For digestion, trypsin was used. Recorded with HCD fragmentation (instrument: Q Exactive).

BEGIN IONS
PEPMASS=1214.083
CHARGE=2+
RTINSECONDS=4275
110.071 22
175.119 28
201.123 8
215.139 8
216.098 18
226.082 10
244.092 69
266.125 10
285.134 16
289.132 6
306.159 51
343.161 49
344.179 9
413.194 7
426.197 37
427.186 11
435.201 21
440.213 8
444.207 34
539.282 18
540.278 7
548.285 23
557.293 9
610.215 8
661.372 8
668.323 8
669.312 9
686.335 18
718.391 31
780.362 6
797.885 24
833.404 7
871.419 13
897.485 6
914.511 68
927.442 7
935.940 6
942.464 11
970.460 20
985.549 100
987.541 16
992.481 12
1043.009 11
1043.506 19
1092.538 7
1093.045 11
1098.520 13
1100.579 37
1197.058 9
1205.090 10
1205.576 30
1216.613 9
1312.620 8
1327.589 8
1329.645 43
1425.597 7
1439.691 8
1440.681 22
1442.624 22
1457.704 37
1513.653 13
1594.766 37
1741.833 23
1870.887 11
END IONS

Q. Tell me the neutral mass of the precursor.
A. The expression (m/z − 1.00728) × 2 evaluates to 2426.151 Da.

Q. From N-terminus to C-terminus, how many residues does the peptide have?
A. Residue count: 21.

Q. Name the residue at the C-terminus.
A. Arginine [R].

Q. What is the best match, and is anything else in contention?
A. NEVTLEFHQNDDAPVGLLEMR
Confidence: 0.99
Alternative assignments: none

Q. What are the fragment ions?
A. immonium H (110.071), y1 (175.119), internal VT (201.123), internal TL (215.139), a2 (216.098), b2-H2O (226.082), b2 (244.092), internal HQ (266.125), internal FH (285.134), y2-NH3 (289.132), y2 (306.159), b3 (343.161), internal TLE (344.179), internal FHQ (413.194), b4-H2O (426.197), b4-NH3 (427.186), y3 (435.201), b4 (444.207), b5-H2O (539.282), y4 (548.285), b5 (557.293), y5 (661.372), b6-H2O (668.323), b6-NH3 (669.312), b6 (686.335), y6 (718.391), y14^2 (797.885), b7 (833.404), y15^2 (871.419), y8-NH3 (897.485), y8 (914.511), y16^2 (935.940), a8 (942.464), b8 (970.460), y9 (985.549), y17^2 (992.481), y18^2 (1043.009), y18^2 13C (1043.506), y19^2 (1092.538), y19^2 13C (1093.045), b9 (1098.520), y10 (1100.579), precursor-NH3^2 (1205.576), y12-NH3 (1312.620), b11 (1327.589), y12 (1329.645), b12-NH3 (1425.597), y13-H2O (1439.691), y13-NH3 (1440.681), b12 (1442.624), y13 (1457.704), b13 (1513.653), y14 (1594.766), y15 (1741.833), y16 (1870.887)

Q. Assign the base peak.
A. m/z 985.549, ion y9, the last 9 residues (APVGLLEMR), charge 1+.